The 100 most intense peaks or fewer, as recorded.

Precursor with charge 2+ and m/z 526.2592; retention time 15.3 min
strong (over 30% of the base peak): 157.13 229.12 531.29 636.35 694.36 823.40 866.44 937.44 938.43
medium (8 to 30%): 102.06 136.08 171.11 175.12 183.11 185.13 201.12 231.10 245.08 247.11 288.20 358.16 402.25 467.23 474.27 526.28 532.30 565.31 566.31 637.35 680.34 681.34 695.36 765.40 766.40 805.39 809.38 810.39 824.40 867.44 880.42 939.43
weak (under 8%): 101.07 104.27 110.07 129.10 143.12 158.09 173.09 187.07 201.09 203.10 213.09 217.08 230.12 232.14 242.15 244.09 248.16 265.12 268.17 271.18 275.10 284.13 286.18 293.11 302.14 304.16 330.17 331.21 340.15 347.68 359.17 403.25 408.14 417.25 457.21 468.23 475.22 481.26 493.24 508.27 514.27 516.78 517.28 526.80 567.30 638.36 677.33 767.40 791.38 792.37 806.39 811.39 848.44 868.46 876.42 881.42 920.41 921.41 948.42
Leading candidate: LDEYGGELR [99%]
Mods: none; Molecular formula: C45H70N12O17; Precursor mass error: +5.4 ppm; Explained intensity: 55%; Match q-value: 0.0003; From protein: NADH oxidase (DEACI_1308, A0A8S0W3M4); Position in protein: 185-193; Taxon: Acididesulfobacillus acetoxydans; Neutral mass: 1050.504 Da; Stretches of unproven order: none
Identified fragments:
102.06,imm(E)
136.08,imm(Y)
158.09,y1-17
175.12,y1
187.07,internal GE
201.12,a2
217.08,internal DE-28
229.12,b2
230.12,b2 iso1
244.09,internal GGE
245.08,internal DE
265.12,internal EY-28
271.18,y2-17
275.10,internal EY-18
288.20,y2
293.11,internal EY
330.17,a3
340.15,b3-18
347.68,y6(2+)
358.16,b3
359.17,b3 iso1
408.14,internal DEY
417.25,y3
474.27,y4
514.27,y5-17
531.29,y5
532.30,y5 iso1
677.33,y6-17
694.36,y6
695.36,y6 iso1
805.39,y7-18
806.39,y7-18 iso1
823.40,y7
824.40,y7 iso1
920.41,y8-18
921.41,y8-18 iso1
938.43,y8
939.43,y8 iso1
Looks chimeric with: ALTEAYAVGR (2+), giving b2 185.13, y2 232.14, b3 286.18, y3 331.21, y4 402.25, y5 565.31, y6 636.35, y7 765.40, y8 866.44

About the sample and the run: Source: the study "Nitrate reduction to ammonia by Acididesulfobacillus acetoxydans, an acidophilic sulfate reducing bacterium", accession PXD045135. Material from Acididesulfobacillus acetoxydans was analysed. Acididesulfobacillus acetoxydans, an acidophilic sulfate reducer, was grown with nitrate or sulfate as electron acceptor to find enzymes of dissimilatory nitrate reduction to ammonium. Comparative proteomics of four biological replicates per condition was performed. The peptides result from digestion with trypsin. Instrument: Orbitrap Exploris 480; fragmentation: HCD.